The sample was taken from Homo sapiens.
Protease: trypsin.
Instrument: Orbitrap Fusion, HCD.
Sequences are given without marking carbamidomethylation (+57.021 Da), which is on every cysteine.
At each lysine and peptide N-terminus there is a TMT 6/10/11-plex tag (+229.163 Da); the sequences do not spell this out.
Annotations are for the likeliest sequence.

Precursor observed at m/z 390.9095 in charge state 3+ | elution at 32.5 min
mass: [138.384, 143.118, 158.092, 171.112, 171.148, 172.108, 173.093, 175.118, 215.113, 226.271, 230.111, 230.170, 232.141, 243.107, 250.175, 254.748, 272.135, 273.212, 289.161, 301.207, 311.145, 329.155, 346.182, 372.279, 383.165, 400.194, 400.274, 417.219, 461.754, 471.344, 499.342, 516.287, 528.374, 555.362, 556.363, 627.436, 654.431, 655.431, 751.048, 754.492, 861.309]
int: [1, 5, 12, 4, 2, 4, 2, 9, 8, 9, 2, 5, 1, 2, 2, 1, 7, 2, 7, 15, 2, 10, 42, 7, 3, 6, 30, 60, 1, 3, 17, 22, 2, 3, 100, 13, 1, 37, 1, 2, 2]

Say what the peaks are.
175.118 y1 +R, 232.141 y2 +G, 289.161 y3 +G, 346.182 y4 +G, 417.219 y5 +A, 516.287 y6 +V, 301.207 b1 +A, 400.274 b2 +V, 499.342 b3 +V, 556.363 b4 +G, 655.431 b5 +V, 754.492 b6 +V, 158.092 y1-NH3, 215.113 y2-NH3, 272.135 y3-NH3, 329.155 y4-NH3, 400.194 y5-NH3, 273.212 a1, 372.279 a2, 471.344 a3, 627.436 a5, 143.118 int(VA-CO), 171.112 int(VA), 243.107 int(AGGG), 230.170 cleaved tag

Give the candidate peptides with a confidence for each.
AVVGVVAGGGR (0.99)

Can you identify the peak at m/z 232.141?
That's y2 at m/z 232.141, in other words the last 2 residues (GR), charge 1+.

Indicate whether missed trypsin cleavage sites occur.
No missed cleavages.

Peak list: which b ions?
b1, b2, b3, b4, b5 and b6.